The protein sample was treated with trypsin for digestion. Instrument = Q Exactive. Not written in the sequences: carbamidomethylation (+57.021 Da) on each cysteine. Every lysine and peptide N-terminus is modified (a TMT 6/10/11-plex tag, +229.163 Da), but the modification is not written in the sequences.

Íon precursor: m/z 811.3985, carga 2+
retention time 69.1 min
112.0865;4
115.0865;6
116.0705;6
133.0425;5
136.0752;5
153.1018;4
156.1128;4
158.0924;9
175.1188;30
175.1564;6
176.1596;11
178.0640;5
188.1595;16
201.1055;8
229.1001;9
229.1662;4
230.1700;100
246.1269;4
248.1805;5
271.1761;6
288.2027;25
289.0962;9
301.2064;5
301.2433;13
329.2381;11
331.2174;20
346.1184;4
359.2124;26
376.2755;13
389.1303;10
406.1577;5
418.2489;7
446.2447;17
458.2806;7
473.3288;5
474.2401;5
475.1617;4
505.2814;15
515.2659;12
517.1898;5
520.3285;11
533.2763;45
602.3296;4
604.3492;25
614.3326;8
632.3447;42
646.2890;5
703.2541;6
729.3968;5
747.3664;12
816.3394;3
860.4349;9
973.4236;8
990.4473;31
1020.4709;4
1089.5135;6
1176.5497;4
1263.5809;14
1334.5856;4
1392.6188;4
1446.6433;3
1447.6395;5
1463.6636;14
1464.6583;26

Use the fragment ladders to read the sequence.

The neutral mass calculated from the precursor m/z 811.3985 and charge 2+ is 1620.782 Da.

y ladder, read from the C-terminal end, beginning with water plus a proton (19.018):
y1 175.1188: +156.1010 = R
y2 288.2027: +113.0839 = L/I
y? 602.3296: +314.1269 = possibly Q + W (order not shown)
y? 990.4473: +388.1177 = residues not identified by this step
y? 1089.5135: +99.0662 = V
y? 1176.5497: +87.0362 = S
y? 1263.5809: +87.0312 = S
From the last y ion to the intact peptide (MH+): 358.21 = E with the terminal +229.16

From the N-terminus, the b series, with one proton (1.007) as its origin:
b1 359.2124: +358.2051 = E with the terminal +229.16
b2 446.2447: +87.0323 = S
b3 533.2763: +87.0316 = S
b4 632.3447: +99.0684 = V
b5 729.3968: +97.0521 = P
b6 860.4349: +131.0381 = M
b7 1020.4709: +160.0360 = C(+57.02)
b? 1334.5856: +314.1147 = residues not identified by this step
Mass difference, last b ion to MH+ minus H2O: 269.19 = possibly L/I + R (order not shown)

Sequence with mass gaps: ESSVPMC[314.1147 Da]LR. L is written for L/I.

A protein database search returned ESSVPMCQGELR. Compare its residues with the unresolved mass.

QGE accounts for the 314.1147 gap (calc. 314.123).
Peptide mass: 1620.780 Da (calculated).

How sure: very high, 99%
Labelled peaks: {"immonium R-NH3": 112.09, "immonium C(cam)": 133.04, "y1-NH3": 158.09, "y1": 175.12, "int. PM-CO": 201.11, "int. PM": 229.10, "cleaved tag": 230.17, "y2-NH3": 271.18, "y2": 288.20, "int. CQ": 289.10, "a1": 331.22, "int. CQG": 346.12, "b1": 359.21, "int. PMC": 389.13, "a2": 418.25, "b2": 446.24, "int. CQGE": 475.16, "a3": 505.28, "b3-H2O": 515.27, "int. PMCQ": 517.19, "b3": 533.28, "y5": 602.33, "a4": 604.35, "b4-H2O": 614.33, "b4": 632.34, "int. PMCQGE": 703.25, "b5": 729.40, "b6": 860.43, "y8-NH3": 973.42, "y8": 990.45, "b7": 1020.47, "y9": 1089.51, "y10": 1176.55, "y11": 1263.58, "b10": 1334.59}